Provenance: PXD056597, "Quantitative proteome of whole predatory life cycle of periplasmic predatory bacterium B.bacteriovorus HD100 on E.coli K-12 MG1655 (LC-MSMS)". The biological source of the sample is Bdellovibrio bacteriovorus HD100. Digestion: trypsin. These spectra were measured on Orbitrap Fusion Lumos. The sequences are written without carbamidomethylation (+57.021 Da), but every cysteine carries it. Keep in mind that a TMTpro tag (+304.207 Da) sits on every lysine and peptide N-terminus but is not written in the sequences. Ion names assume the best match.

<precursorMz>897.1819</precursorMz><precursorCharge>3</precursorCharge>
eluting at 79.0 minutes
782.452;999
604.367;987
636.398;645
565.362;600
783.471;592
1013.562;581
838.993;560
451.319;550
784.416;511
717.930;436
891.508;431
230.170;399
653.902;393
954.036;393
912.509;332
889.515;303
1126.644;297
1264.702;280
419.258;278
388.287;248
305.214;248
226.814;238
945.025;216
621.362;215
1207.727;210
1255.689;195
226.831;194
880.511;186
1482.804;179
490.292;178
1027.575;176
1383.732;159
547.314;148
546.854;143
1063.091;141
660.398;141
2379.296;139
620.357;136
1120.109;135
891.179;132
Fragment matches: 451.319 [y1] | 565.362 [y2] | 636.398 [y3] | 783.471 [y4] | 912.509 [y5] | 1013.562 [y6] | 1126.644 [y7] | 1255.689 [y8] | 1383.732 [y9] | 1482.804 [y10] | 419.258 [b1] | 490.292 [b2] | 547.314 [b3] | 660.398 [b4] | 546.854 [b5²⁺] | 1207.727 [b6] | 604.367 [b6²⁺] | 653.902 [b7²⁺] | 717.930 [b8²⁺] | 782.452 [b9²⁺] | 838.993 [b10²⁺] | 889.515 [b11²⁺] | 954.036 [b12²⁺] | 1027.575 [b13²⁺] | 1063.091 [b14²⁺] | 1120.109 [b15²⁺] | 880.511 [b11-H2O²⁺] | 945.025 [b12-H2O²⁺] | 891.179 [precursor-H2O³⁺] | 891.508 [precursor-NH3³⁺] | 305.214 [intact tag]
Match: NAGLKDVQELTEFANK
Estimated probability: 0.99
Alternatives: -
Modifications: only the fixed ones | Formula: C101[13C]21H200N24[15N]6O36 | Calculated monoisotopic mass: 2688.5268 Da | Error: -1.1 ppm | Backbone bonds with an ion: 15 of 15 | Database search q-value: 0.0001 | Taxon: Bdellovibrio bacteriovorus | Precursor neutral mass: 2688.524 Da